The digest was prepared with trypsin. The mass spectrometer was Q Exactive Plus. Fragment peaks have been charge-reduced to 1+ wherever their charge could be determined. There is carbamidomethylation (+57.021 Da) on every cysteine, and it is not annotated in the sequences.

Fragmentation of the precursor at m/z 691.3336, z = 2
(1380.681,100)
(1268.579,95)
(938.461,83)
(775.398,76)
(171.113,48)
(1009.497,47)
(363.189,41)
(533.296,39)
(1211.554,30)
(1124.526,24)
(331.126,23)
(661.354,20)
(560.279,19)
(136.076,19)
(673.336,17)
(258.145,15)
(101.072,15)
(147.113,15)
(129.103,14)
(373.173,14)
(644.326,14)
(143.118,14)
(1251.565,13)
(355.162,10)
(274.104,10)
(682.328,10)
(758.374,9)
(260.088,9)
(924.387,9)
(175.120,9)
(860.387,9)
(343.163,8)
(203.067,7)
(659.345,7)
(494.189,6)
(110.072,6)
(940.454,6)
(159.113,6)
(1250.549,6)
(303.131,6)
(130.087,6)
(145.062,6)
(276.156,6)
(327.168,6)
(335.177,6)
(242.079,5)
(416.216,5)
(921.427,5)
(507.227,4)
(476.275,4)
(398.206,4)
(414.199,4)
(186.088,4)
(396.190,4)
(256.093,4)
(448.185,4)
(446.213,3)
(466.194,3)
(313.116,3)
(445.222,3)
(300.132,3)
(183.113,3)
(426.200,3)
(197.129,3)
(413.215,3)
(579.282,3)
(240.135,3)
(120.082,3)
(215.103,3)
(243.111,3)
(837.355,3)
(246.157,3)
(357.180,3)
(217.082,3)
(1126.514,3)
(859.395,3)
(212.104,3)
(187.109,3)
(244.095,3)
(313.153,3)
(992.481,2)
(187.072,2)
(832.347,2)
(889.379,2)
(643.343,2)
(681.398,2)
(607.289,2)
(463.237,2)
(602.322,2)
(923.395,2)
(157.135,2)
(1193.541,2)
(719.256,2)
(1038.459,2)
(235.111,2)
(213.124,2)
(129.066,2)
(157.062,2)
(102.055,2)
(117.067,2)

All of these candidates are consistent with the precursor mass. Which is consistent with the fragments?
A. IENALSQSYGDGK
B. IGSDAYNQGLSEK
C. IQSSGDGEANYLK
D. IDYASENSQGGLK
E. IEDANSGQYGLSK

B fits best. The counts of b and y ions that match are 3 for A, 15 for B, 3 for C, 2 for D and 2 for E.

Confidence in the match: 99%
Peak annotations: y1 147.113, y2 276.156, y3 363.189, y4 476.275, y5 533.296, y6 661.354, y7 775.398, y8 938.461, y9 1009.497, y10 1124.526, y11 1211.554, y12 1268.579, b2 171.113, b3 258.145, b4 373.173, y1-H2O 129.103, y1-NH3 130.087, y6-H2O 643.343, y6-NH3 644.326, y7-NH3 758.374, y8-NH3 921.427, y9-NH3 992.481, y11-H2O 1193.541, b3-H2O 240.135, b4-H2O 355.162, b5-H2O 426.200, b8-NH3 832.347, b9-NH3 889.379, a2 143.118, precursor-H2O^2 682.328, int(GS-CO) 117.067, int(GS) 145.062, int(QG) 186.088, int(DA) 187.072, int(SD) 203.067, int(SE) 217.082, int(GSD-H2O) 242.079, int(NQ) 243.111, int(SDA-H2O) 256.093, int(GSD) 260.088, int(SDA) 274.104, int(NQG) 300.132, int(GSDA) 331.126, int(NQGL) 413.215, imm. Q 101.072, imm. E 102.055, imm. Y 136.076